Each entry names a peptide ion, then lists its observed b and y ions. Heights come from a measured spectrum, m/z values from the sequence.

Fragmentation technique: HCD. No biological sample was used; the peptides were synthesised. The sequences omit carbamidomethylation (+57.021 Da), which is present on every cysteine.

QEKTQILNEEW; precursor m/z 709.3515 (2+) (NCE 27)
m=205.097 h=100 = y1
m=728.394 h=30 = b6
m=841.478 h=28 = b7
m=1084.563 h=26 = b9
m=1213.606 h=26 = b10
m=334.140 h=23 = y2
m=542.785 h=21 = b9++
m=607.307 h=19 = b10++
m=615.310 h=14 = b5
m=1160.595 h=14 = y9
m=577.225 h=12 = y4
m=690.309 h=12 = y5
m=258.108 h=9 = b2
m=487.251 h=9 = b4
m=386.203 h=7 = b3
m=803.393 h=7 = y6
m=478.264 h=5 = b8++

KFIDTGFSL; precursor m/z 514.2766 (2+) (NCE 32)
m=219.134 h=100 = y2
m=132.102 h=82 = y1
m=809.419 h=42 = b7
m=662.351 h=35 = b6
m=896.451 h=14 = b8
m=389.255 h=12 = b3
m=504.282 h=12 = b4
m=276.171 h=5 = b2
m=405.213 h=4 = b7++
m=605.329 h=4 = b5

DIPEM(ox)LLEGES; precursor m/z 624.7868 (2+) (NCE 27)
m=106.050 h=100 = y1
m=229.118 h=82 = b2
m=715.333 h=49 = b6
m=1020.455 h=41 = y9
m=828.417 h=40 = b7
m=421.157 h=37 = y4
m=1014.481 h=31 = b9
m=292.114 h=27 = y3
m=957.460 h=26 = b8
m=326.171 h=17 = b3
m=534.241 h=16 = y5
m=602.249 h=14 = b5

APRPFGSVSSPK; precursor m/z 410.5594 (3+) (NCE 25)
m=579.817 h=100 = y11++
m=418.230 h=56 = y4
m=244.166 h=33 = y2
m=713.373 h=24 = b7
m=531.291 h=22 = y10++
m=517.298 h=20 = y5
m=626.341 h=20 = b6
m=661.352 h=15 = y7
m=604.330 h=12 = y6
m=331.198 h=10 = y3
m=569.319 h=7 = b5
m=313.674 h=6 = b6++
m=357.190 h=6 = b7++
m=325.198 h=5 = b3
m=259.153 h=4 = y5++
m=453.240 h=4 = y9++
m=147.113 h=3 = y1
m=905.473 h=3 = y9
m=169.097 h=2 = b2
m=209.618 h=2 = y4++
m=211.629 h=2 = b4++
m=285.163 h=2 = b5++
m=302.669 h=2 = y6++
m=808.420 h=2 = y8
m=812.441 h=2 = b8
m=163.103 h=1 = b3++
m=450.240 h=1 = b9++

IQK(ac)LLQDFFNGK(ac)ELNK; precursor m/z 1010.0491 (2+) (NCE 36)
m=412.255 h=100 = b3
m=242.150 h=33 = b2
m=261.156 h=19 = y2
m=730.409 h=19 = y6
m=525.340 h=17 = b4
m=503.282 h=16 = y4
m=844.452 h=15 = y7
m=1253.616 h=13 = y10
m=374.240 h=12 = y3
m=1138.589 h=11 = y9
m=1494.759 h=8 = y12
m=147.113 h=7 = y1
m=991.521 h=7 = y8
m=673.388 h=5 = y5
m=1381.675 h=3 = y11

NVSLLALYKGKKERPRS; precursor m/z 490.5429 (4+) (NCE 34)
m=716.923 h=100 = y12++
m=515.979 h=77 = y13+++
m=582.684 h=74 = y15+++
m=624.862 h=74 = y10++
m=773.465 h=74 = y13++
m=478.284 h=68 = y12+++
m=681.404 h=59 = y11++
m=482.289 h=47 = b13+++
m=479.283 h=46 = y8++
m=543.331 h=40 = y9++
m=553.674 h=30 = y14+++
m=214.119 h=26 = b2
m=454.605 h=20 = y11+++
m=416.911 h=11 = y10+++
m=515.305 h=5 = y4
m=359.204 h=4 = y3
m=258.156 h=3 = y4++
m=362.556 h=3 = y9+++
m=450.772 h=3 = y7++
m=615.707 h=3 = y16+++
m=106.050 h=2 = y1
m=301.151 h=2 = b3
m=386.725 h=2 = y6++
m=830.007 h=2 = y14++
m=873.523 h=2 = y15++
m=534.323 h=1 = b14+++
m=957.559 h=1 = y8

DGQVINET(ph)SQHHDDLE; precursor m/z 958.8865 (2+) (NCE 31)
m=301.114 h=100 = b3
m=400.183 h=57 = b4
m=765.316 h=19 = y6
m=980.407 h=18 = y8
m=1404.506 h=14 = y11
m=901.373 h=13 = y15++
m=628.257 h=11 = y5
m=513.267 h=10 = b5
m=1517.590 h=9 = y12
m=173.056 h=8 = b2
m=828.818 h=8 = b14++
m=759.299 h=7 = y12++
m=1289.516 h=6 = b11
m=756.352 h=5 = b7

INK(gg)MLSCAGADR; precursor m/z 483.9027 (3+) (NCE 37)
m=489.242 h=100 = y5
m=418.204 h=97 = y4
m=175.119 h=64 = y1
m=736.304 h=54 = y7
m=649.272 h=43 = y6
m=849.388 h=31 = y8
m=980.429 h=25 = y9
m=601.313 h=14 = b4
m=228.134 h=13 = b2
m=361.183 h=12 = y3
m=290.146 h=11 = y2
m=470.272 h=11 = b3
m=245.124 h=5 = y5++
m=325.140 h=3 = y6++
m=714.397 h=3 = b5

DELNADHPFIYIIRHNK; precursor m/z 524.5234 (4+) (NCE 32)
m=245.077 h=100 = b2
m=650.880 h=83 = y10++
m=579.978 h=67 = y14+++
m=617.672 h=42 = y15+++
m=667.400 h=28 = y5
m=719.409 h=26 = y11++
m=541.963 h=25 = y13+++
m=943.547 h=25 = y7
m=812.441 h=19 = y13++
m=869.463 h=19 = y14++
m=776.923 h=18 = y12++
m=780.484 h=18 = y6
m=479.942 h=15 = y11+++
m=261.156 h=13 = y2
m=147.113 h=12 = y1
m=472.277 h=12 = y7++
m=1300.752 h=12 = y10
m=434.256 h=11 = y10+++
m=554.316 h=11 = y4
m=528.819 h=10 = y8++
m=602.353 h=10 = y9++
m=518.284 h=9 = y12+++
m=1056.631 h=7 = y8
m=358.161 h=6 = b3
m=390.746 h=5 = y6++
m=398.215 h=5 = y3
m=1203.700 h=4 = y9
m=334.204 h=2 = y5++

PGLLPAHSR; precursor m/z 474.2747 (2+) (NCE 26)
m=567.300 h=100 = y5
m=268.166 h=50 = b3
m=680.384 h=16 = y6
m=155.081 h=15 = b2
m=381.250 h=15 = b4
m=850.489 h=13 = y8
m=284.154 h=6 = y5++
m=793.468 h=5 = y7
m=175.119 h=3 = y1
m=262.151 h=2 = y2
m=340.696 h=2 = y6++
m=399.210 h=2 = y3
m=470.247 h=2 = y4

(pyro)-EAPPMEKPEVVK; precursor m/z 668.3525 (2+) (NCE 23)
m=577.318 h=100 = y10++
m=571.345 h=15 = y5
m=147.113 h=14 = y1
m=699.440 h=12 = y6
m=1056.576 h=11 = y9
m=246.181 h=9 = y2
m=280.129 h=8 = b3
m=828.483 h=7 = y7
m=377.182 h=6 = b4
m=1090.524 h=6 = b10
m=1189.592 h=6 = b11
m=345.250 h=5 = y3
m=508.222 h=5 = b5
m=637.265 h=5 = b6
m=528.792 h=4 = y9++
m=991.455 h=4 = b9
m=959.523 h=3 = y8
m=545.766 h=2 = b10++

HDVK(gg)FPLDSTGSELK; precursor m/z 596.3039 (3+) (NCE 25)
m=836.400 h=100 = y8
m=476.256 h=68 = b7++
m=523.772 h=61 = y10++
m=741.368 h=48 = b5
m=721.373 h=35 = y7
m=1046.536 h=33 = y10
m=371.188 h=30 = b5++
m=419.714 h=24 = b6++
m=533.769 h=23 = b8++
m=577.285 h=19 = b9++
m=949.484 h=18 = y9
m=533.293 h=15 = y5
m=594.299 h=14 = b4
m=634.341 h=14 = y6
m=260.197 h=11 = y2
m=597.306 h=9 = y11++
m=253.093 h=8 = b2
m=764.357 h=6 = b13++
m=147.113 h=5 = y1
m=297.653 h=4 = b4++
m=352.162 h=4 = b3
m=627.809 h=4 = b10++
m=767.909 h=4 = y13++
m=825.423 h=3 = y14++
m=951.505 h=3 = b7
m=1193.605 h=3 = y11
m=656.320 h=2 = b11++
m=718.375 h=2 = y12++
m=820.899 h=2 = b14++
m=1066.532 h=2 = b8
m=389.239 h=1 = y3

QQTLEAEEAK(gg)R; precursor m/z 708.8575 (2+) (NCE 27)
m=817.416 h=100 = y6
m=946.459 h=90 = y7
m=1160.591 h=73 = y9
m=746.379 h=43 = y5
m=1059.543 h=33 = y8
m=617.337 h=29 = y4
m=257.124 h=22 = b2
m=488.294 h=17 = y3
m=580.799 h=10 = y9++
m=175.119 h=9 = y1
m=358.172 h=9 = b3
m=417.257 h=6 = y2
m=530.275 h=6 = y8++
m=409.212 h=5 = y6++
m=600.299 h=5 = b5
m=473.733 h=4 = y7++
m=644.828 h=4 = y10++
m=471.256 h=3 = b4